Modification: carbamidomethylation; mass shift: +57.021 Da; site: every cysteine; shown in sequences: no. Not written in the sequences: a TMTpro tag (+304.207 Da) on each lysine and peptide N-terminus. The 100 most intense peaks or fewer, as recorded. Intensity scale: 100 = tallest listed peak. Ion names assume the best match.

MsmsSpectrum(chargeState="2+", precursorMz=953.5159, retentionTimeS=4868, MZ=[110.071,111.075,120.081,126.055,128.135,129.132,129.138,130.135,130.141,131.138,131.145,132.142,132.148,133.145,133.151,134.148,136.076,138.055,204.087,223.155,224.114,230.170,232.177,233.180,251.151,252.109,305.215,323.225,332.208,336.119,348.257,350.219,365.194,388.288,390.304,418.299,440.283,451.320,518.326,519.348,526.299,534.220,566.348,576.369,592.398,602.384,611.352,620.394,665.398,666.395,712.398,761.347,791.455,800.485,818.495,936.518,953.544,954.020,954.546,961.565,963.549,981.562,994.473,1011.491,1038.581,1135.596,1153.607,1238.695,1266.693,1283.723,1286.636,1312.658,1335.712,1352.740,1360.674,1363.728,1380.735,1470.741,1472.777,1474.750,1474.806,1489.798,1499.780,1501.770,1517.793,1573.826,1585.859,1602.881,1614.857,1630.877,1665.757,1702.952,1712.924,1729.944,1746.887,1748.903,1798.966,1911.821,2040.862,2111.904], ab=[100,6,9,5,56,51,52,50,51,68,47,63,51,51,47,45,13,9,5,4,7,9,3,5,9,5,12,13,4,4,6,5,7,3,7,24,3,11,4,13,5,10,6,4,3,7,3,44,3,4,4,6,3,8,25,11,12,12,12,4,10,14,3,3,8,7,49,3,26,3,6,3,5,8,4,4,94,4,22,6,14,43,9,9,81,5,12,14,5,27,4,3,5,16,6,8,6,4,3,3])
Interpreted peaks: 526.30 = y5 | 1286.64 = y12 | 418.30 = b1 | 519.35 = b2 | 620.39 = b3 | 818.50 = b5 | 981.56 = b6 | 1038.58 = b7 | 1153.61 = b8 | 1266.69 = b9 | 1380.74 = b10 | 1517.79 = b11 | 1630.88 = b12 | 1729.94 = b13 | 602.38 = b3-H2O | 800.49 = b5-H2O | 963.55 = b6-H2O | 1135.60 = b8-H2O | 1499.78 = b11-H2O | 1712.92 = b13-NH3 | 1798.97 = b14-H2O | 390.30 = a1 | 592.40 = a3 | 1238.70 = a9 | 1352.74 = a10 | 1489.80 = a11 | 1602.88 = a12 | 223.16 = internal HL-CO | 224.11 = internal NH-CO | 251.15 = internal HL | 252.11 = internal NH | 336.12 = internal YGD | 350.22 = internal HLV | 365.19 = internal LNH | 534.22 = internal PTYGD | 110.07 = imm H | 136.08 = imm Y | 305.22 = intact tag | 128.14 = reporter ion | 129.13 = reporter ion | 129.14 = reporter ion | 130.14 = reporter ion | 130.14 = reporter ion | 131.14 = reporter ion | 131.15 = reporter ion | 132.14 = reporter ion | 132.15 = reporter ion | 133.15 = reporter ion | 133.15 = reporter ion | 134.15 = reporter ion | 111.08 = imm H isotope
Best hit: LTTPTYGDLNHLVSA, 0.99
Mods: only the fixed ones
Chemical formula: C79[13C]7H137N19[15N]2O27
Calculated mass: 1905.0168 Da
Matched intensity: 82%
Bond coverage: 12 of 14
Termini: one end was not made by the enzyme

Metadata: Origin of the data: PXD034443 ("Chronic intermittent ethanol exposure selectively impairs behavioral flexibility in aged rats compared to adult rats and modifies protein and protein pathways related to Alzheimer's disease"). Taxonomy: Rattus norvegicus. Conditions of this sample: material: hippocampus; time: aged (70 weeks old at start); tmt mix: ethanol gavage and water gavage rats; fraction: 4. The sample was digested using trypsin. The instrument in this experiment was Q Exactive HF.